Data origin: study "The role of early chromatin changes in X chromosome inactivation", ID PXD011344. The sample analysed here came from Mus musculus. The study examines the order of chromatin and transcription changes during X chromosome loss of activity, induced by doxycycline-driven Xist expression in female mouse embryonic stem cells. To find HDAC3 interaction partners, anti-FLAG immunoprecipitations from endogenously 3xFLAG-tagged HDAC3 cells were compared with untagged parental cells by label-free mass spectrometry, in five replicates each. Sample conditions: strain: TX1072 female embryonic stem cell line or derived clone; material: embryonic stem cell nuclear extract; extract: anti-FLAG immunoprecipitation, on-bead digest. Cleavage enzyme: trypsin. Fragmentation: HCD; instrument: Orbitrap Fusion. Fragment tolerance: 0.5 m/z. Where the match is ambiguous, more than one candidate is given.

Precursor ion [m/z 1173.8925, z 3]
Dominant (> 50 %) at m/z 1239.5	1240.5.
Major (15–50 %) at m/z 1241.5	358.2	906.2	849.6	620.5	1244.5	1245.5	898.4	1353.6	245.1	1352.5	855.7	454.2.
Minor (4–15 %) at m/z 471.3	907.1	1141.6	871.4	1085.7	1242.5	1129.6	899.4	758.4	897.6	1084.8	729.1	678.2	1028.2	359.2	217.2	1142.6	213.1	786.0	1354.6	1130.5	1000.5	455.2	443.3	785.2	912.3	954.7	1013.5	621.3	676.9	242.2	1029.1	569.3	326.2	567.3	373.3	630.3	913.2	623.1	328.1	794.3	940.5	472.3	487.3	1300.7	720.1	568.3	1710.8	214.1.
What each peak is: 373.3 = y_3, 245.1 = y_4^2, 898.4 = y_8, 1013.5 = y_9, 1239.5 = y_11, 620.5 = y_11^2, 1352.5 = y_12, 676.9 = y_12^2, 855.7 = y_15^2, 912.3 = y_16^2, 630.3 = b_6, 758.4 = b_7, 871.4 = b_8, 1000.5 = b_9, 1244.5 = b_11, 729.1 = b_13^2, 849.6 = b_15^2, 906.2 = b_16^2, 954.7 = b_17^2, 1028.2 = b_18^2, 1084.8 = b_19^2, 1141.6 = b_20^2, 471.3 = y_4-NH3, 242.2 = b_3-H2O, 1129.6 = b_10 or y_20-H2O^2, 472.3 = y_4-NH3 iso1, 899.4 = y_8 iso1, 1240.5 = y_11 iso1, 1245.5 = b_11 iso1, 1353.6 = y_12 iso1
Putative IDs: {"SDGRDVQLEEDPDLQLPFLLPEDGYSCDVVR": 0.99}
Molecular formula: C152H235N39O55S
Theoretical neutral mass: 3518.6511 Da
Mass error: +1.3 ppm
Backbone bonds with an ion: 16 of 30
Organism: Mus musculus
Order not fixed by the main ion series: S1-V6, E10-D11, P12-D13, L14-Q15, P21-E22, G24-C27, V29-R31